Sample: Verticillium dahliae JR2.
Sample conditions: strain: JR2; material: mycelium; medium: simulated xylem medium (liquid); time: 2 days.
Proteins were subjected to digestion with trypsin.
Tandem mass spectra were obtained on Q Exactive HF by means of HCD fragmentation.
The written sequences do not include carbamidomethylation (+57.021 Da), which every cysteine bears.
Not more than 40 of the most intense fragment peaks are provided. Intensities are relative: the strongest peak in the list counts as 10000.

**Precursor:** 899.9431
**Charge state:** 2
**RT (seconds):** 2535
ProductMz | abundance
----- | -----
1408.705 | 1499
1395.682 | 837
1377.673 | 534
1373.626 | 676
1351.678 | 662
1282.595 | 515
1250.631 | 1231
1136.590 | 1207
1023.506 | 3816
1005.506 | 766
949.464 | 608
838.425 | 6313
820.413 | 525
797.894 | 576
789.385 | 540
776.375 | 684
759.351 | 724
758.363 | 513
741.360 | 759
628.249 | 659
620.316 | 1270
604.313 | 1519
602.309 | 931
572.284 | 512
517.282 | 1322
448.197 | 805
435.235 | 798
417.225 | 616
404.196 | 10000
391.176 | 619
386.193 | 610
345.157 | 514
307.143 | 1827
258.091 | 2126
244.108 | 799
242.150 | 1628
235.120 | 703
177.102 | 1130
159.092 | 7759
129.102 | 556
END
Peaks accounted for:
307.143 y(2) +CK
404.196 y(3) +P
517.282 y(4) +L
604.313 y(5) +S
838.425 y(7) +PH
1023.506 y(9) +GQ
1136.590 y(10) +L
1250.631 y(11) +N
1351.678 y(12) +T
1408.705 y(13) +G
797.894 y(14)++ +W
391.176 b(3) +GFW
448.197 b(4) +G
776.375 b(7) +TNL
1282.595 b(12)
1395.682 b(13) +L
129.102 y(1)-H2O
820.413 y(7)-H2O
949.464 y(8)-NH3
789.385 y(14)-NH3++
758.363 b(7)-H2O
759.351 b(7)-NH3
1377.673 b(13)-H2O
177.102 a(2)
235.120 PH internal
244.108 WG internal
258.091 PC internal
345.157 WGT internal
435.235 PHSL internal
159.092 imm W
Assignment: GFWGTNLGQPHSLPCK (prob. 99%)
PTMs: only the fixed ones | Formula: C81H119N23O22S | Precursor mass error: +5.3 ppm | Explained intensity: 86% | Protein: Small ribosomal subunit protein uS5 (BJF96_g712, A0A2J8FMG1) | Position in protein: 150-165 | Species: Verticillium dahliae | Neutral mass: 1797.872 Da | Residues the ladder does not order: G1-F2, G8-Q9, P10-H11, C15-K16